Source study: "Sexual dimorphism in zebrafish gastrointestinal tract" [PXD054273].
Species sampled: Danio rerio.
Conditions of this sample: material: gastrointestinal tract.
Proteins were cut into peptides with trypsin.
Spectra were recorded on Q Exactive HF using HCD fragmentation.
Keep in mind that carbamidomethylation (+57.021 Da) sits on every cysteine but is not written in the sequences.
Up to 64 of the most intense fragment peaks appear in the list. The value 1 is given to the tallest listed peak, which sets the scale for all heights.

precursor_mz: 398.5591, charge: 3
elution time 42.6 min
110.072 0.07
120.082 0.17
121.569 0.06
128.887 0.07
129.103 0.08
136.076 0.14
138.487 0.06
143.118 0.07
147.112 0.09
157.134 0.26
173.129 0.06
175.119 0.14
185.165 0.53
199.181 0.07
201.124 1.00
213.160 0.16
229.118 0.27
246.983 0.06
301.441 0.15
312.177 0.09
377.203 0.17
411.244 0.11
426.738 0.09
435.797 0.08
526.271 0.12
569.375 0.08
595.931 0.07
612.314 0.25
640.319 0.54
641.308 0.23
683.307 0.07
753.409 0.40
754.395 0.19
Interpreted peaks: [(110.072, "imm H"), (175.119, "y_1+"), (185.165, "internal IV-CO"), (201.124, "a_2+"), (213.160, "internal IV"), (229.118, "b_2+"), (312.177, "y_2+"), (377.203, "y_6++"), (411.244, "y_3+"), (426.738, "y_7++"), (526.271, "y_4+"), (640.319, "y_5+")]
Match: DLIVLNDVHR
ID confidence: 99%
PTMs: none
Molecular formula: C52H88N16O16
Backbone bonds with an ion: 8 of 9
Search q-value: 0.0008
Organism: Danio rerio
Observed mass: 1192.655 Da
Residues whose order the peaks leave open: D1-L2